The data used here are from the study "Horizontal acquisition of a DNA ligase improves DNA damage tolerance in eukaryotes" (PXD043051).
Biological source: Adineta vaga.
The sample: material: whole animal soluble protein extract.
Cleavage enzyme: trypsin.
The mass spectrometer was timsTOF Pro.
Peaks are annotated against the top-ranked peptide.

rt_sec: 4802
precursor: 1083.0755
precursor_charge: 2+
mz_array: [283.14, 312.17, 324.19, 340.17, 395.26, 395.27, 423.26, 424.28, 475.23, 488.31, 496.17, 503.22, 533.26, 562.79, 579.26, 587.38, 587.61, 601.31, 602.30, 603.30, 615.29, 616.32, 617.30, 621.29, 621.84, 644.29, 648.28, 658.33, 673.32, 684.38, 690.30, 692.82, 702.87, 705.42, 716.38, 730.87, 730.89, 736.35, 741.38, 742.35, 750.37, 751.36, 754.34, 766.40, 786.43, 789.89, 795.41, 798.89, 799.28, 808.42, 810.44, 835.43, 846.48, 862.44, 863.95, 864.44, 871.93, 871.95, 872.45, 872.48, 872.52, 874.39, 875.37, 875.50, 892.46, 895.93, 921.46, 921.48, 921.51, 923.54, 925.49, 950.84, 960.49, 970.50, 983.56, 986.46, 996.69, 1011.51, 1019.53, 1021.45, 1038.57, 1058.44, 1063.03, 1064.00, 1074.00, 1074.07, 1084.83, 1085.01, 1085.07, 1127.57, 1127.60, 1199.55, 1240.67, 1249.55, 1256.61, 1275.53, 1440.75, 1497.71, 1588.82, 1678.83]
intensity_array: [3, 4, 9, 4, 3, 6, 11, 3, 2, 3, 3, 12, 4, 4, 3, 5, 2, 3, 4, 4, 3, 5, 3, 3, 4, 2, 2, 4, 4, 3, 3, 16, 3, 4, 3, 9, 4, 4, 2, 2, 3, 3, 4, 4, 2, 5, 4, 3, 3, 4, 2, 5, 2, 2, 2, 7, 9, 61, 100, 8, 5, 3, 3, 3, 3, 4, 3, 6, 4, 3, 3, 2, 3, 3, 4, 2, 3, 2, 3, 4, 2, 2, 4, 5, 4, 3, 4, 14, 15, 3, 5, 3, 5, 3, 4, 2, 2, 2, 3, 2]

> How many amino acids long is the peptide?
Length: 21 residues.

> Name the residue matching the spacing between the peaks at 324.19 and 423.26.
It works out to 99.07, which fits valine (V) (residue mass 99.07).

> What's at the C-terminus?
The residue is lysine (K).

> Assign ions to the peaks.
y4: 488.31
y5 +V: 587.38
y7 +C[Carbamidomethyl]V: 846.48
y10 +GSH: 1127.60
y11 +I: 1240.67
y13^2 +GY: 730.87
y14^2 +A: 766.40
y15 +G: 1588.82
y17^2 +PG: 871.95
y18^2 +V: 921.48
b3 +[Gln->pyro-Glu]-QVL: 324.19
b4 +V: 423.26
b10: 925.49
b11 +I: 1038.57
b16^2: 789.89
b19^2 +VEL: 960.49
prec-H2O^2: 1074.07
int PGGAGY: 503.22
y17^2 isotope: 872.45

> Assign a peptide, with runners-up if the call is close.
[Gln->pyro-Glu]-QVLVPGGAGYIGSHC[Carbamidomethyl]VVELVK
How sure: 99%
Other possibilities: nothing close

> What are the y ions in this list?
y4, y5, y7, y10, y11, y13, y14, y15, y17 and y18.

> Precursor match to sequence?
The theoretical m/z is 1083.0748, which gives an error of +0.6 ppm.